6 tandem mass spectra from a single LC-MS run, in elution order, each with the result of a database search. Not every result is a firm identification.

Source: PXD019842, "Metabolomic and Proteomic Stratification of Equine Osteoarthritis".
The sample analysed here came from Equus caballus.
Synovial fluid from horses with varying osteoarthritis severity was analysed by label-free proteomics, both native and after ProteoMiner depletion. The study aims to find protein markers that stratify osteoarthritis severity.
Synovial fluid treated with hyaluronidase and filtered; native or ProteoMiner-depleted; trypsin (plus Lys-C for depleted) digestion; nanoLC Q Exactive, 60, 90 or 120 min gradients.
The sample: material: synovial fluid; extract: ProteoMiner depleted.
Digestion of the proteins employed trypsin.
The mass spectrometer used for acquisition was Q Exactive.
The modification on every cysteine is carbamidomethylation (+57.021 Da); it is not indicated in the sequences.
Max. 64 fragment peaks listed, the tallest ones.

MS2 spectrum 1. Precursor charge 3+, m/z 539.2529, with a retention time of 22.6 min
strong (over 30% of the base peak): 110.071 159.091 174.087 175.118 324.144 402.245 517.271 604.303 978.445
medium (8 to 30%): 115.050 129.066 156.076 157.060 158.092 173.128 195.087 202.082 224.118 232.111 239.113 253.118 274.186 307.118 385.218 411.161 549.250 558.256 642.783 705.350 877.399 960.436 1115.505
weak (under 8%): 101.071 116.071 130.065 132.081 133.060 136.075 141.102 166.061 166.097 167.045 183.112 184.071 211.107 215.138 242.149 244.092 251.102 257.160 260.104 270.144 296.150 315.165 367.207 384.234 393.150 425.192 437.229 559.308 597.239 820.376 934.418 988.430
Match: NSLWHTGDTSDQVR [0.99]
Elemental formula: C67H102N22O25
Precursor mass error: -1.1 ppm
Bonds covered: 12 of 13
Taxon: Equus caballus
Marked peaks: 110.071 imm(H), 402.245 y3+, 159.091 imm(W), 978.445 y9+, 324.144 int(WH), 175.118 y1+, 604.303 y5+, 174.087 a2+, 517.271 y4+, 877.399 y8+, 705.350 y6+, 549.250 y10-H2O++, 239.113 int(HT), 202.082 b2+, 558.256 y10++, 274.186 y2+, 385.218 y3-NH3+, 158.092 y1-NH3+, 411.161 int(HTGD), 642.783 y11-NH3++, 1115.505 y10+, 960.436 y9-H2O+, 184.071 b2-H2O+, 820.376 y7+, 101.071 imm(Q), 296.150 int(WH-CO), 257.160 y2-NH3+, 244.092 int(DQ), 315.165 b3+, 437.229 int(LWH), 384.234 y3-H2O+, 425.192 int(WHT)

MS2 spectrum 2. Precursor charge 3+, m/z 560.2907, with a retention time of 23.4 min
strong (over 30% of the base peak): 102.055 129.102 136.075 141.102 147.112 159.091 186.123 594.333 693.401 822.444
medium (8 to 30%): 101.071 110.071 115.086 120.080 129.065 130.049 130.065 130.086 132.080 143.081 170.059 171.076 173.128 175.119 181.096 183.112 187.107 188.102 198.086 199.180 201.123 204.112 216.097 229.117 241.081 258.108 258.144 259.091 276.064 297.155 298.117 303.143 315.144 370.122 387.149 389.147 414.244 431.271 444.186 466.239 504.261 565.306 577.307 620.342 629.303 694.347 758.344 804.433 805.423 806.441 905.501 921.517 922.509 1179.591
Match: unassigned

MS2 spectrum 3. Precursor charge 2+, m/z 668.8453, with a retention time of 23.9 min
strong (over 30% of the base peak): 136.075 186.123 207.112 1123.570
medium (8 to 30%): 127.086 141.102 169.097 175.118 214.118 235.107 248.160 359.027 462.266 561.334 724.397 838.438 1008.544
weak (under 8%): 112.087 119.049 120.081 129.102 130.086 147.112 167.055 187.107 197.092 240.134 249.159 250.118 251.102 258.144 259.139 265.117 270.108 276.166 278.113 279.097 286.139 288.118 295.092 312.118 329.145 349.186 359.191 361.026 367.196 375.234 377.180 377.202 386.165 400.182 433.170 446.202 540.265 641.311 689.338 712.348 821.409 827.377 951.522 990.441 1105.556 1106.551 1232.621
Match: NVDGINYVSVTR [0.99]
Elemental formula: C57H93N17O20
Precursor mass error: -1.7 ppm
Bonds covered: 10 of 11
Taxon: Equus caballus
Marked peaks: 186.123 a2+, 136.075 imm(Y), 1123.570 y10+, 838.438 y7+, 169.097 int(VS-H2O), 1008.544 y9+, 214.118 b2+, 175.118 y1+, 462.266 y4+, 561.334 y5+, 724.397 y6+, 259.139 y2-NH3+, 278.113 int(NY), 250.118 int(NY-CO), 197.092 b2-NH3+, 276.166 y2+, 386.165 b4+, 1106.551 y10-NH3+, 951.522 y8+, 329.145 b3+, 187.107 int(VS), 400.182 int(DGIN), 377.180 int(NYV), 112.087 imm(R-NH3), 821.409 y7-NH3+, 286.139 int(DGI), 1105.556 y10-H2O+, 375.234 y3+, 312.118 b3-NH3+
Likely co-fragmented peptide: YALYDATYETK/2 at m/z 669.32, with 147.112 y1+, 235.107 b2+, 248.160 y2+, 377.202 y3+, 540.265 y4+, 641.311 y5+, 712.348 y6+, 827.377 y7+, 990.441 y8+

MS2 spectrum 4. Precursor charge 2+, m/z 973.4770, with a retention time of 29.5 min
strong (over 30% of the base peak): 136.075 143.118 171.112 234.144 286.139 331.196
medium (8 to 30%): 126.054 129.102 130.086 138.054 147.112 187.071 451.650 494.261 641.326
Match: GIDASDYQTIQIFYPSK [0.90]
Elemental formula: C89H132N20O29
Precursor mass error: -3.8 ppm
Bonds covered: 7 of 16
Taxon: Equus caballus
Marked peaks: 331.196 y3+, 143.118 a2+, 286.139 b3+, 136.075 imm(Y), 171.112 b2+, 234.144 y2+, 147.112 y1+, 129.102 y1-H2O+, 641.326 y5+, 494.261 y4+, 187.071 int(DA), 130.086 y1-NH3+

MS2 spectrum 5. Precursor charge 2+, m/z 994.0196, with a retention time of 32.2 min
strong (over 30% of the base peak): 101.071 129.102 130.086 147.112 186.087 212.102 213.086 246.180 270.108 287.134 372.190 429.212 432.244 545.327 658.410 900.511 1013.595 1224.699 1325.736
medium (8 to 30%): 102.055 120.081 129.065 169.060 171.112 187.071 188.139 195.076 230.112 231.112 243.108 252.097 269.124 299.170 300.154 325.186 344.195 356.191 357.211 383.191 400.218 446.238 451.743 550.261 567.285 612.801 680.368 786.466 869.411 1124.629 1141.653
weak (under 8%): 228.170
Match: unassigned

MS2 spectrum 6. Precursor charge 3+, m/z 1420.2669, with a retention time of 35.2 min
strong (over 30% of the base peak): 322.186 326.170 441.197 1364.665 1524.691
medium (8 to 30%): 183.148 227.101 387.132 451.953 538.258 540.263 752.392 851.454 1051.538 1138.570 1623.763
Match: DSDGNGVGDVCEDDFDNDAVVDPLDVCPESAEVTLTDFR [0.90]
Elemental formula: C175H264N46O74S2
Precursor mass error: +0.9 ppm
Bonds covered: 9 of 38
Taxon: Equus caballus
Marked peaks: 322.186 y2+, 1364.665 y12+, 326.170 int(DPL), 1524.691 y13+, 441.197 int(DPLD), 752.392 y6+, 1138.570 y10+, 1051.538 y9+, 851.454 y7+, 1623.763 y14+, 538.258 y4+, 387.132 int(CPE), 227.101 int(PE)